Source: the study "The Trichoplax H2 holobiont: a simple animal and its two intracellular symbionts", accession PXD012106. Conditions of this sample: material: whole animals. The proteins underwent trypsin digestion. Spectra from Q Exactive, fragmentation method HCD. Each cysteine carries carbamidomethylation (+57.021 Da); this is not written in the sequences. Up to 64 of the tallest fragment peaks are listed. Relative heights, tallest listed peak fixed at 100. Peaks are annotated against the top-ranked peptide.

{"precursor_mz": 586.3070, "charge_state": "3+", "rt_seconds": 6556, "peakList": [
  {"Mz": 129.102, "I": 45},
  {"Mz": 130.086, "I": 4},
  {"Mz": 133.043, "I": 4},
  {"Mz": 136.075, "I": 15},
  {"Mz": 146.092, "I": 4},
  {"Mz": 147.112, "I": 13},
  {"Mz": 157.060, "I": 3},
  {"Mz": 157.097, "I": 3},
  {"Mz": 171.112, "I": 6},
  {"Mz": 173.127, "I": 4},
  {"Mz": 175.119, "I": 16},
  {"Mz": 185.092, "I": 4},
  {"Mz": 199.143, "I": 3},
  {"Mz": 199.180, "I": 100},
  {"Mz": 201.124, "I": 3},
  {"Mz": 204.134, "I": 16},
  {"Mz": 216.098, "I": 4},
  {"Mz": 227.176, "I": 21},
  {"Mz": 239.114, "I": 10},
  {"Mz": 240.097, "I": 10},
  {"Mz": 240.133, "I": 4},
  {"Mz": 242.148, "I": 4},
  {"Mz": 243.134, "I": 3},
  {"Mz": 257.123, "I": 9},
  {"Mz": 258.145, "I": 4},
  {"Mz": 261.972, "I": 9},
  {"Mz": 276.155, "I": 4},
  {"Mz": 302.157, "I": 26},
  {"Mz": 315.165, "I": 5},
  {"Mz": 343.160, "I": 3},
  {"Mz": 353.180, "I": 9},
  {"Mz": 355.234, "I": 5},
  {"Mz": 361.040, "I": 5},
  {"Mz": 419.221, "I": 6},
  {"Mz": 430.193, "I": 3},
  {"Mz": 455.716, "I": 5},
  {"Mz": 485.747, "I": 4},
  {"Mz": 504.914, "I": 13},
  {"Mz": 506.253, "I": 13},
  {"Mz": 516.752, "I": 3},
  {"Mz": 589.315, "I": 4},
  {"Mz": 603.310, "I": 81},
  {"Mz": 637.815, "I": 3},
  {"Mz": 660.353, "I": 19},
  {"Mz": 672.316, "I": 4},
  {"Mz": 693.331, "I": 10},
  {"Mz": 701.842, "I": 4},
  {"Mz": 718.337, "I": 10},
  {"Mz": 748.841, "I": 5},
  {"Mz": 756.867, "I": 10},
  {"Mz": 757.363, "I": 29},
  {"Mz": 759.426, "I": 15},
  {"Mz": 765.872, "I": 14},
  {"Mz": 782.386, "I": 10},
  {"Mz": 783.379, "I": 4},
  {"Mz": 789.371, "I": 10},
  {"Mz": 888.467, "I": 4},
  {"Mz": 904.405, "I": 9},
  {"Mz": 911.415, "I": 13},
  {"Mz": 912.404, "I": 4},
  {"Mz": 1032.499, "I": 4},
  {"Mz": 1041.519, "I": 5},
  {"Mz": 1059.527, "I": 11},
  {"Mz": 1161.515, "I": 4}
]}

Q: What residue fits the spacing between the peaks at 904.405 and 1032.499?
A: Gap: 128.094 | Match: lysine (K) | Residue mass: 128.095

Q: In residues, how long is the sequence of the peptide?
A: Length: 16 residues.

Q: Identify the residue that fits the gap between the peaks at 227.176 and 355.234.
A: Measured gap 128.058 versus residue mass 128.059: a match to glutamine (Q).

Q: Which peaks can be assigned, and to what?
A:
147.112 → y1
204.134 → y2
419.221 → y4
506.253 → y5
603.310 → y6
302.157 → y6++
718.337 → y7
789.371 → y8
904.405 → y9
1032.499 → y10
516.752 → y10++
637.815 → y12++
701.842 → y13++
765.872 → y14++
227.176 → b2
355.234 → b3
129.102 → y1-H2O
130.086 → y1-NH3
315.165 → y3-NH3
693.331 → y13-NH3++
756.867 → y14-H2O++
757.363 → y14-NH3++
199.180 → a2
157.097 → internal PS-CO
185.092 → internal PS
216.098 → internal SQ
240.133 → internal EK-H2O
242.148 → internal IQ
243.134 → internal LE
257.123 → internal QQ
258.145 → internal EK
430.193 → internal KDAD

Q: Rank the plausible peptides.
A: LIQQLEKDADPSSQGK (99%)

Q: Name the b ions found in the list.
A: b2 and b3.

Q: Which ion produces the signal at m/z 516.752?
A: Ion: y10++. m/z: 516.752. Corresponds to the last 10 residues (KDADPSSQGK), charge 2+.

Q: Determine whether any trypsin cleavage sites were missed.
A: Total missed: 1 (after K7).

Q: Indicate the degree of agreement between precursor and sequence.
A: The theoretical m/z is 586.3074, which gives an error of -0.6 ppm.